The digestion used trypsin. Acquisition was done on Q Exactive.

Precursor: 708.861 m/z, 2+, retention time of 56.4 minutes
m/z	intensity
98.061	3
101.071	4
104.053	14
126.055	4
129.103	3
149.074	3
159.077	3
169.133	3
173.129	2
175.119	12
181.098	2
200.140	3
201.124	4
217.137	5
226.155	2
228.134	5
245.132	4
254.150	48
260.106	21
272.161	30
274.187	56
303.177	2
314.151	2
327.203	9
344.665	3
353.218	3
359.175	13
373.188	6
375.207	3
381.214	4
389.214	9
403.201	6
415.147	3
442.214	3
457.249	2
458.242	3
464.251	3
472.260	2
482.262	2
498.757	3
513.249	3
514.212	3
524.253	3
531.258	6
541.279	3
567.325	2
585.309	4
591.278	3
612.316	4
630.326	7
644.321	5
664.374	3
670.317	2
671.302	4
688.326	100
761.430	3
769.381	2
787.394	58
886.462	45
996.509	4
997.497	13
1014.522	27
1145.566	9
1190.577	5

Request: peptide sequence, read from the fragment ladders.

With m/z 708.861 and charge 2+, the precursor has a neutral mass of 1415.707 Da.

The y-ion series, read from the C-terminus, with a start of 19.018 (water plus a proton):
y1 175.119: +156.101 = R
y2 274.187: +99.068 = V
y3 389.214: +115.027 = D
y5 591.278: +202.064 = maybe A + M, or D + S; order not shown
y6 688.326: +97.048 = P
y7 787.394: +99.068 = V
y8 886.462: +99.068 = V
y9 1014.522: +128.060 = Q
y10 1145.566: +131.044 = M
Going from the last y ion to the whole peptide (MH+): 271.15 = a gap, left open

b ions, from the N-terminus, starting at a proton (1.007):
b2 159.077: +158.070 = maybe A + S, or G + T; order not shown
b3 272.161: +113.084 = L/I
b4 403.201: +131.040 = M
b5 531.258: +128.057 = Q
b6 630.326: +99.068 = V

These steps get as far as [158.070]LMQVVP[202.064]DVR, leaving the gaps open. I and L are not distinguished.

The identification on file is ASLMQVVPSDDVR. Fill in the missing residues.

AS accounts for the 158.070 gap (calc. 158.069).
SD accounts for the 202.064 gap (calc. 202.059).
Peptide mass: 1415.708 Da (calculated).

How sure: 99%
Peak assignments:
- imm(Q), 101.071
- imm(M), 104.053
- b2+, 159.077
- int(SL-CO), 173.129
- y1+, 175.119
- int(QV-CO), 200.140
- int(SL), 201.124
- int(LM-CO), 217.137
- int(QV), 228.134
- int(LM), 245.132
- b3-H2O+, 254.150
- int(MQ), 260.106
- b3+, 272.161
- y2+, 274.187
- int(QVV), 327.203
- y6++, 344.665
- int(MQV), 359.175
- int(LMQ), 373.188
- a4+, 375.207
- y3+, 389.214
- b4+, 403.201
- int(PSDD), 415.147
- int(MQVV), 458.242
- int(LMQV), 472.260
- y9-H2O++, 498.757
- b5-H2O+, 513.249
- int(PSDDV), 514.212
- b5+, 531.258
- y5+, 591.278
- b6-H2O+, 612.316
- b6+, 630.326
- y6-H2O+, 670.317
- y6-NH3+, 671.302
- y6+, 688.326
- y7-H2O+, 769.381
- y7+, 787.394
- y8+, 886.462
- y9-H2O+, 996.509
- y9-NH3+, 997.497
- y9+, 1014.522
- y10+, 1145.566